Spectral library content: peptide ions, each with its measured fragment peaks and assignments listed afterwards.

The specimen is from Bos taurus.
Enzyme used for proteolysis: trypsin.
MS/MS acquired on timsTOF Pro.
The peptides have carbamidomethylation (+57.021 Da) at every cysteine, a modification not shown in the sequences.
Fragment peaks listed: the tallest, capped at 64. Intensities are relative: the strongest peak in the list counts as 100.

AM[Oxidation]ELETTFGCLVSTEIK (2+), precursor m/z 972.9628
260.1984 5 y2+
348.1233 24 b3+
355.1511 4
371.1866 9
389.2346 4 y3+
390.1661 9 int M[Oxidation]EL
407.1487 4
420.1636 5
423.9188 5
443.2431 4
461.1996 18 b4+
475.1639 5
490.2837 17 y4+
527.2351 5
528.5088 8
569.2487 8
575.2778 4
577.3167 22 y5+
590.2482 9 b5+
591.2392 10
598.3873 4
602.2003 5
628.3048 4
673.2809 11 b6-H2O+
677.3879 6
678.8449 4
691.2825 6
722.3304 4
736.7944 5
748.3057 4
756.3115 10
764.3498 4
774.3308 7 b7-H2O+
776.3316 6
779.3591 6
795.9072 4
805.2248 5
820.3436 7
822.4322 5
852.4382 6
863.9393 5 y15++
865.4308 4
893.4280 6
921.3990 8 b8-H2O+
922.4183 9
939.4103 8 b8+
954.9575 4
964.4681 23 parent-NH3++
974.8551 4
1006.4681 4
1006.5216 34 y9+
1007.5289 38 y9+ M+1
1153.5912 21 y10+
1254.6428 4 y11+
1255.6385 5 y11+ M+1
1270.5646 12
1355.6783 20 y12+
1364.6527 5
1369.6328 18
1484.7258 5 y13+
1486.7173 4
1880.9143 18
1925.9197 30
1944.9269 100 parent+
P(correct): 99%

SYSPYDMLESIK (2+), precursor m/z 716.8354
199.1809 3
223.1081 7 a2+
234.1338 3
240.0846 4
251.1036 3 b2+
252.1106 2
294.1141 3
302.1425 2
328.1982 3
329.2147 3 y3-H2O+
330.1506 5
331.1465 2
376.1512 9 int PYD
382.1504 3
456.0933 2
458.2624 2 y4-H2O+
464.1847 2
476.2700 3 y4+
487.1649 2
489.1877 2
497.1705 2
508.1907 2
510.7570 3
512.1777 3
515.6558 2
574.7692 3
580.6141 5
582.6079 2
582.7797 6 y10-H2O++
583.2820 7 y10-H2O++ M+1
585.5872 2
589.3506 6 y5+
591.7892 12 y10++
592.2896 16 y10++ M+1
594.2186 2
595.7739 3
598.6487 5
599.6208 2
622.2846 2
639.6407 2
640.2963 2
670.3892 2
678.3210 2
685.2919 2
690.2917 2
706.2931 2
708.3296 5
720.3926 17 y6+
721.2711 3
769.2112 2
835.4189 30 y7+
836.3472 4
869.4683 3
886.4983 4
941.3692 3
998.4823 9 y8+
999.4404 2
1000.4442 3
1077.5588 4
1095.5337 100 y9+
1182.5630 10 y10+
1183.5724 14 y10+ M+1
1183.6034 5
1246.2809 2
P(correct): 99%